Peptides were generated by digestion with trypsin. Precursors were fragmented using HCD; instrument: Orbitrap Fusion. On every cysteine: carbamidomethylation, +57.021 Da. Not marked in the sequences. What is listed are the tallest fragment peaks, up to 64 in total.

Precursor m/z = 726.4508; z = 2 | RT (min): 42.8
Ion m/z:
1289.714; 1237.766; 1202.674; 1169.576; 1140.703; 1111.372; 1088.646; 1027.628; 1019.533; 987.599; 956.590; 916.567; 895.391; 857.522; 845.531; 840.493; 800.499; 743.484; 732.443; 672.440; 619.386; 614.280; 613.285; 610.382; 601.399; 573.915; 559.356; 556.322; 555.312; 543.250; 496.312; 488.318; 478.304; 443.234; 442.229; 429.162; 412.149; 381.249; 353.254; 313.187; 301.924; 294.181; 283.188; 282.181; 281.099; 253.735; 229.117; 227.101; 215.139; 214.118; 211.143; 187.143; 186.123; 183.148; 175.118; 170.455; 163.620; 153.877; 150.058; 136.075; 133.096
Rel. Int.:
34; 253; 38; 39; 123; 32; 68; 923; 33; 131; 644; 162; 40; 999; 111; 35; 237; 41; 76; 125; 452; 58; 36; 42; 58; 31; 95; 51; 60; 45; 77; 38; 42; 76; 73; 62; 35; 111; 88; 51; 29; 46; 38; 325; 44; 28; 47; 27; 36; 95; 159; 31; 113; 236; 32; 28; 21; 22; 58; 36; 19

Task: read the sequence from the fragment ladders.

From precursor m/z 726.4508 and charge 2+, the neutral mass comes to 1450.887 Da.

The y series is read from the C-terminus and starts from water plus a proton (19.018):
y1 175.118: +156.100 = R
y 559.356: +384.238 = a gap, left open
y 672.440: +113.084 = L/I
y 743.484: +71.044 = A
y 800.499: +57.015 = G
y 857.522: +57.023 = G
y 956.590: +99.068 = V
y 1027.628: +71.038 = A
y 1140.703: +113.075 = L/I
y 1237.766: +97.063 = P
Step from the last y ion to MH+: 214.13 = a gap that fits L/I + T (order open)

Starting from a proton (1.007), the b series reads from the N-terminus:
b2 215.139: +214.132 = a gap that fits L/I + T (order open)
b 496.312: +281.173 = a gap, left open

From these steps alone: <214.132>PLAVGGAL<384.238>R. Read L as L or I.

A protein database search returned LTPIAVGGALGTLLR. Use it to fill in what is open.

The gap of 214.132 is LT, calculated 214.132.
The gap of 384.238 is GTLL, calculated 384.237.
The whole peptide comes to 1450.887 Da, against 1450.887 measured.

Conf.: very high
Assigned peaks: 175.12 (y1+), 559.36 (y5+), 672.44 (y6+), 743.48 (y7+), 800.50 (y8+), 857.52 (y9+), 956.59 (y10+), 1027.63 (y11+), 1140.70 (y12+), 1237.77 (y13+), 619.39 (y13++), 215.14 (b2+), 496.31 (b5+), 840.49 (y9-NH3+), 610.38 (y13-H2O++), 294.18 (b3-H2O+), 478.30 (b5-H2O+), 187.14 (a2+), 183.15 (internal PI-CO), 211.14 (internal PI), 214.12 (internal VGG), 282.18 (internal PIA), 381.25 (internal PIAV)
Further peaks fit a co-eluting peptide: YSNTAALMLLLSR, charge 2, m/z 726.90; its peaks: 488.32 (y4+), 601.40 (y5+), 732.44 (y6+), 845.53 (y7+), 916.57 (y8+), 987.60 (y9+), 1088.65 (y10+)